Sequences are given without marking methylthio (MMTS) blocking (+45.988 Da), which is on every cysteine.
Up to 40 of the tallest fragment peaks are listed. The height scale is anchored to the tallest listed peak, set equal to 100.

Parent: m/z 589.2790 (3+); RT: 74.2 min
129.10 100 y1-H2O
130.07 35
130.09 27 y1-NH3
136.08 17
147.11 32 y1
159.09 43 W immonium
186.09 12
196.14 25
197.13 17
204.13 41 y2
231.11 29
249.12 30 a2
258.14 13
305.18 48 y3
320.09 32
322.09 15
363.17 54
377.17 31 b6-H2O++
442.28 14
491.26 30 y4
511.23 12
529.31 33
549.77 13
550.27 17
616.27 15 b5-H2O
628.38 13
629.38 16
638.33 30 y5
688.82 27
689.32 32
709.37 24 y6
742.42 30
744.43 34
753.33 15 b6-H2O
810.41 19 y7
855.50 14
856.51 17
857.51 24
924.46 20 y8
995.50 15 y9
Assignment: EFKNDHANTAFWTGK (secure, 99%)
Molecular formula: C80H112N22O24
Calculated monoisotopic mass: 1764.8220 Da
Error: -3.9 ppm
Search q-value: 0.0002

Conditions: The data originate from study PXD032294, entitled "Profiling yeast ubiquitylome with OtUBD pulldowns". The biological material was derived from Saccharomyces cerevisiae. The sample: material: whole cell lysate, affinity pulldown eluate; medium: YPD; time: mid-exponential phase. Protease for the digest: trypsin. These spectra were measured on Q Exactive.